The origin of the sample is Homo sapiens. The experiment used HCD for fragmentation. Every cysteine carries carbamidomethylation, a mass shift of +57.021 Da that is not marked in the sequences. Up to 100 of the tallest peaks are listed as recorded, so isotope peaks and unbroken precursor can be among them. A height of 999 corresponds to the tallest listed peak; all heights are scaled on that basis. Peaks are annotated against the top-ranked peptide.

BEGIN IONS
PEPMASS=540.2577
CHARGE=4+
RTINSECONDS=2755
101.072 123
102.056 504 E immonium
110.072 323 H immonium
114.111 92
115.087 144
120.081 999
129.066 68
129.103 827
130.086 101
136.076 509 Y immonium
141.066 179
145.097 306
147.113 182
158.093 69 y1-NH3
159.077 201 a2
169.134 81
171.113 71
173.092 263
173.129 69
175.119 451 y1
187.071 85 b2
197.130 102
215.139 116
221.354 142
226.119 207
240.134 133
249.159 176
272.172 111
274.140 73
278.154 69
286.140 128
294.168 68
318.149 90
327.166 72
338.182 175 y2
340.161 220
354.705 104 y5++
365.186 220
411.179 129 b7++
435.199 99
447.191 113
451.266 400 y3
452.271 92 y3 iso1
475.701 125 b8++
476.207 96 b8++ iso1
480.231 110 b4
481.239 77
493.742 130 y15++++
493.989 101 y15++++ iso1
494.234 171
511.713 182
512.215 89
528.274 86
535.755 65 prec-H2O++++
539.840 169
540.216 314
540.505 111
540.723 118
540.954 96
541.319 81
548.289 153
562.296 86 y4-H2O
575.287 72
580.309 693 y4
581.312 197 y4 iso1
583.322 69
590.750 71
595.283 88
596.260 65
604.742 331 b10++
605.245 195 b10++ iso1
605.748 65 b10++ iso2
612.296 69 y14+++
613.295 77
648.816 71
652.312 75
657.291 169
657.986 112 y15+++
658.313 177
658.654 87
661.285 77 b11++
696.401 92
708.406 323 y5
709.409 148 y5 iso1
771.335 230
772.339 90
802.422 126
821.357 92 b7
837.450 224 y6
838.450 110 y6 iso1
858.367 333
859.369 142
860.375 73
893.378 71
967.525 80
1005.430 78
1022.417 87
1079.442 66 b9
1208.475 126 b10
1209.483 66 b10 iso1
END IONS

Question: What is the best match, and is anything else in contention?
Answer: GEHRPEDEEELEKELYR
Chance of being right: 0.99